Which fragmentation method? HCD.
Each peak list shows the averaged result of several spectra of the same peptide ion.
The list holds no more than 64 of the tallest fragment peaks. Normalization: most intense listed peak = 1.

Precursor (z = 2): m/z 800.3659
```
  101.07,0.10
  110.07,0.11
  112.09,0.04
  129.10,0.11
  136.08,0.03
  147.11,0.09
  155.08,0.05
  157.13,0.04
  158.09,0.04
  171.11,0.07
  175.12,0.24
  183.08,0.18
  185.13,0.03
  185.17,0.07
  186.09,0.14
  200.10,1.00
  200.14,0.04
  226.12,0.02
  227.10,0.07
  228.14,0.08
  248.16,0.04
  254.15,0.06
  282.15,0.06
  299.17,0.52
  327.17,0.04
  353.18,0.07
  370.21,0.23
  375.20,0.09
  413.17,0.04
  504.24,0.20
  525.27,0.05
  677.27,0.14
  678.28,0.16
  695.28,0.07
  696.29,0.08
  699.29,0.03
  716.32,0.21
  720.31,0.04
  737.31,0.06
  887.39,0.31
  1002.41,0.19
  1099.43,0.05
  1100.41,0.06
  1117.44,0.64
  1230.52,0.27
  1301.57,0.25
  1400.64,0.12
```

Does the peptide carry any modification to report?
Yes, it bears deamidation on N6.

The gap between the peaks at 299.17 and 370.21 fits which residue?
The spacing comes out at 71.04. That corresponds to alanine (A), residue mass 71.04.

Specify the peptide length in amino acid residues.
A total of 15 residues.

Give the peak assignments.
y1 (175.12); y3 (375.20); y4 (504.24); y6 (716.32); y8 (887.39); y9 (1002.41); y10 (1117.44); y11 (1230.52); y12 (1301.57); y13 (1400.64); b2 (200.10); b3 (299.17); b4 (370.21); y1-NH3 (158.09); y6-NH3 (699.29); y10-H2O (1099.43); y10-NH3 (1100.41); b2-NH3 (183.08); b3-NH3 (282.15); b4-NH3 (353.18); internal-AI-CO (157.13); internal-VA (171.11); internal-AI (185.13); internal-QV-CO (200.14); internal-QV (228.14); internal-PDEA (413.17); Q immonium (101.07); R-NH3 immonium (112.09)

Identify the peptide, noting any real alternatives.
AQVAIN[+0.9840]DGNPDEAER
Probability correct: 0.99

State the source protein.
HTH-type transcriptional regulator MalT (malT, P06993), residues 456 to 470.

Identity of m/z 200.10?
m/z 200.10 is assigned as b2, that is, the first 2 residues (AQ), charge 1+.

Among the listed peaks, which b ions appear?
b2, b3 and b4.

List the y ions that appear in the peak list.
y1, y3, y4, y6, y8, y9, y10, y11, y12 and y13.